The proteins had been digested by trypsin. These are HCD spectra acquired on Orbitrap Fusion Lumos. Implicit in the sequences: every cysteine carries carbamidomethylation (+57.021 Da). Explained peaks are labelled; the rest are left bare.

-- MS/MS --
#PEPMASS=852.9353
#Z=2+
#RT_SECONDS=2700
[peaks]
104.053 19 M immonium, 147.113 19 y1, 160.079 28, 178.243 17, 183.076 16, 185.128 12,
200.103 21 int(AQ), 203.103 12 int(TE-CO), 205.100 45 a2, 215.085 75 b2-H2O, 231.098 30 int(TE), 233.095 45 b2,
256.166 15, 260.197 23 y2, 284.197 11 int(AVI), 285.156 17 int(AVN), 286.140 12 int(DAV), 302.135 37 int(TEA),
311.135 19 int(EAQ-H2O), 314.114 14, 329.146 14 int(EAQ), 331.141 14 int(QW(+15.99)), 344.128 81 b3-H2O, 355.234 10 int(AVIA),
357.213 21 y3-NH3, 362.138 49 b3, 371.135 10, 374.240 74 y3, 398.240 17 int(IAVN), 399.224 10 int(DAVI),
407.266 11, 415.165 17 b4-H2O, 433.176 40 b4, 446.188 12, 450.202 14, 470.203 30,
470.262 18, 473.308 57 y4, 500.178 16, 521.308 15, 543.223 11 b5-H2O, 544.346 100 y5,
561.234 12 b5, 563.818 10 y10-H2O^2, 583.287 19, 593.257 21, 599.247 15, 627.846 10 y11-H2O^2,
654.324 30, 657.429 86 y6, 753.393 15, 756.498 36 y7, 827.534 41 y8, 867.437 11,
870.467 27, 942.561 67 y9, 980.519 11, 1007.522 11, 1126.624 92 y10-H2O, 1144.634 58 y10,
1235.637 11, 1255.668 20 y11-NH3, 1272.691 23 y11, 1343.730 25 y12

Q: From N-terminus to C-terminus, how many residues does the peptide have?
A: Number of residues: 15.

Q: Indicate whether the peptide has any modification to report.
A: Yes. To report: oxidation on W6.

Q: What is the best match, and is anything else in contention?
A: MTEAQW(+15.99)DAVIAVNLK (high)
Probably mixed in: ALALVDLHPELQLDR/2 at m/z 851.98, with b2 at 185.13, b3 at 256.17, y7 at 870.47, y8 at 1007.52, y10 at 1235.64